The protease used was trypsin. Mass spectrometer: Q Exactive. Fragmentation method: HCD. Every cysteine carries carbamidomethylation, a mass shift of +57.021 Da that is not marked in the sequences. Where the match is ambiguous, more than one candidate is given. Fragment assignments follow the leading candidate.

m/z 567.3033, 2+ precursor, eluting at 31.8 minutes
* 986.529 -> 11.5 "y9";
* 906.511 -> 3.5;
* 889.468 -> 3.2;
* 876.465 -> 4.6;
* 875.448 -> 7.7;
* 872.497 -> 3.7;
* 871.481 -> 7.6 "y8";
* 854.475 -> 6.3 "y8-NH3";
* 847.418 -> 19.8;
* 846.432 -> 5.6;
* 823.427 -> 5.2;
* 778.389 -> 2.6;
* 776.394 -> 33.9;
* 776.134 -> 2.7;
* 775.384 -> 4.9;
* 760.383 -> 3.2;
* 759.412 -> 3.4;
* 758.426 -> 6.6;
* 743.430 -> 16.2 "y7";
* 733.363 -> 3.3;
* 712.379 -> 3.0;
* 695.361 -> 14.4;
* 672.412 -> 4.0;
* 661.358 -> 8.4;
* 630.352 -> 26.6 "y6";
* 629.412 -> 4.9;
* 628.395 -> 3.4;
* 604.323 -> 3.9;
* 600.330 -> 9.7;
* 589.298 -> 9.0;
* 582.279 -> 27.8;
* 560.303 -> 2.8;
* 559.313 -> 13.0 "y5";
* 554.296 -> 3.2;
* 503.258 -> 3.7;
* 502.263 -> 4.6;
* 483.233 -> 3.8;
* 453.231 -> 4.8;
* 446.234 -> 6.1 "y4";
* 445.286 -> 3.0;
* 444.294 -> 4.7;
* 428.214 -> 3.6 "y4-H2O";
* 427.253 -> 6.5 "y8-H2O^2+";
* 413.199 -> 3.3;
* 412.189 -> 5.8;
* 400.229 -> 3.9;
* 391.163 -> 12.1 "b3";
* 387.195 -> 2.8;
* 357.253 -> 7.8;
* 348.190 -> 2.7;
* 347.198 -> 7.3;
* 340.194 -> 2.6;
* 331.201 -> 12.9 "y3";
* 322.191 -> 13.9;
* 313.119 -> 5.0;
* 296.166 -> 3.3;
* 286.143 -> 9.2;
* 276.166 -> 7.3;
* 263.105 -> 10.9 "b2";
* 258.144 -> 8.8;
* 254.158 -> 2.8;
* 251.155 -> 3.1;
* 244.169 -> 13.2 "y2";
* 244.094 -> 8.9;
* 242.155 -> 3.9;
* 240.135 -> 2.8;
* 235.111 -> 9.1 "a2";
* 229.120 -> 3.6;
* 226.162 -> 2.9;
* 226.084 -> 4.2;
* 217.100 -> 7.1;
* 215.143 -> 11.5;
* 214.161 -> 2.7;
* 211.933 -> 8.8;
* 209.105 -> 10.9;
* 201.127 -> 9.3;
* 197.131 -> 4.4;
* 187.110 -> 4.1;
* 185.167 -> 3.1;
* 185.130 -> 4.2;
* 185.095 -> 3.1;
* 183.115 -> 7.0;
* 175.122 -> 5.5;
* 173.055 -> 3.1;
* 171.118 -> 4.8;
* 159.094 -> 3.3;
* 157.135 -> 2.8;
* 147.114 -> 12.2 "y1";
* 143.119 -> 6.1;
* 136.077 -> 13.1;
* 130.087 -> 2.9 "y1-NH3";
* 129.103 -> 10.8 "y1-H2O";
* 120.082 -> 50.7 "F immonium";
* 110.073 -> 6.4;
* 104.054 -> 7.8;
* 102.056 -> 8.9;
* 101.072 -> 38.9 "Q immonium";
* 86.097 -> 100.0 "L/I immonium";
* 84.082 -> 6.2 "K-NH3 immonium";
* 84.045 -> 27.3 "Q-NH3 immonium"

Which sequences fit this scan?
FDQLALDSPK
Reliability: 0.99

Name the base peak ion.
That's L/I immonium at m/z 86.097, in other words the immonium ion of leucine or isoleucine.

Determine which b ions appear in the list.
b2 and b3.

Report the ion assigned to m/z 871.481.
The ion y8 accounts for m/z 871.481: the last 8 residues (QLALDSPK), charge 1+.